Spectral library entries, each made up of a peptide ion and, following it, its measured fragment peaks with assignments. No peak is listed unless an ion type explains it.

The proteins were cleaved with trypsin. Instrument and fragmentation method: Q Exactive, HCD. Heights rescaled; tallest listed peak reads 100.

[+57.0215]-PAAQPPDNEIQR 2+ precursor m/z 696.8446
968.47 (100.00) "y8"
226.12 (63.87) "b2"
127.09 (56.93) "a1"
297.15 (47.24) "b3"
198.12 (35.94) "a2"
1167.57 (28.83) "y10"
484.74 (25.56) "y8^2"
425.21 (22.47) "b4"
871.42 (11.25) "y7"
1096.53 (10.32) "y9"
1238.60 (7.83) "y11"
659.34 (7.59) "y5"
1079.51 (6.33) "y9-NH3"
175.12 (4.52) "y1"
774.37 (3.99) "y6"
539.77 (3.09) "y9-H2O^2"
951.45 (3.02) "y8-NH3"
397.22 (2.89) "a4"
1078.52 (2.45) "y9-H2O"
436.21 (2.17) "y7^2"
416.26 (1.87) "y3"
303.18 (1.43) "y2"
101.07 (1.43) "Imm-Q"
242.15 (1.41) "int. IQ"
214.15 (1.41) "int. IQ-CO"
688.32 (1.40) "precursor-NH3^2"
666.31 (1.39) "int. PPDNEI"
269.16 (1.17) "a3"
How sure: 85%